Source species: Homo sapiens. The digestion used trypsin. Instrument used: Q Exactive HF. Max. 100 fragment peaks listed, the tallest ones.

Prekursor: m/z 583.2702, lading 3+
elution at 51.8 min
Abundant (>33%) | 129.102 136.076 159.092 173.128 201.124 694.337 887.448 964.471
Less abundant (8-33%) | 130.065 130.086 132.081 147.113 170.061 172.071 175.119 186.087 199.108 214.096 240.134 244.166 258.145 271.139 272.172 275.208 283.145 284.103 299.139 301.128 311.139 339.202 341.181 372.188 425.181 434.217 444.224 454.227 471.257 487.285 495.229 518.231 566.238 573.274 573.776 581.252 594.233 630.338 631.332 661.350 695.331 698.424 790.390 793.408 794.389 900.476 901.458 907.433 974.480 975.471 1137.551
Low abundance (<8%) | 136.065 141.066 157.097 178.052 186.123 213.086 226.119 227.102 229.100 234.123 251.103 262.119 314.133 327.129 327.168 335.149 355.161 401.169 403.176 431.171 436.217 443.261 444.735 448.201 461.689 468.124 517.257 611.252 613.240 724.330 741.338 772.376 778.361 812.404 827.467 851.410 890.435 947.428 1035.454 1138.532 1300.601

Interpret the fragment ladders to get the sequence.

Precursor: m/z 583.2702; charge: 3+; neutral mass: 1746.789 Da.

y ladder, read from the C-terminal end, beginning with water plus a proton (19.018):
y1 147.113: +128.095 = K
y2 275.208: +128.095 = K
y4 487.285: +212.077 = tentatively D + P, order unknown
y6 661.350: +174.065 = perhaps S + S
y7 790.390: +129.040 = perhaps E
y8 887.448: +97.058 = P
y9 974.480: +87.032 = S
y10 1137.551: +163.071 = Y
y11 1300.601: +163.050 = Y
From the last y ion up to MH+: 447.20 = a stretch that the mass alone does not identify

The b series goes from the N-terminus, and its starting value is a proton (1.007):
b2 301.128: +300.121 = tentatively H + Y, or N + W, order unknown
b3 448.201: +147.073 = F
b4 611.252: +163.051 = Y

These steps get as far as {300.121}FYYSP{129.040}{174.065}{212.077}KK, leaving the gaps open.

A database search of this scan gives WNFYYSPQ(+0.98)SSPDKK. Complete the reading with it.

300.121: WN, 300.122 by calculation
129.040: Q(+0.98), 129.043 by calculation
174.065: SS, 174.064 by calculation
212.077: PD, 212.080 by calculation
Its calculated mass is 1746.789 Da, and the precursor gives 1746.789.

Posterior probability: 99%
Interpreted peaks: y1 (147.113); y2 (275.208); y4 (487.285); y6 (661.350); y7 (790.390); y8 (887.448); y8^2 (444.224); y9 (974.480); y10 (1137.551); y11 (1300.601); y12^2 (724.330); b2 (301.128); b3 (448.201); b4 (611.252); y1-H2O (129.102); y1-NH3 (130.086); y7-H2O (772.376); b2-NH3 (284.103); b3-NH3 (431.171); b4-NH3 (594.233); int. SPQ(+0.98) (314.133); int. PDK (341.181); int. NFY (425.181); immonium Y (136.076); immonium W (159.092)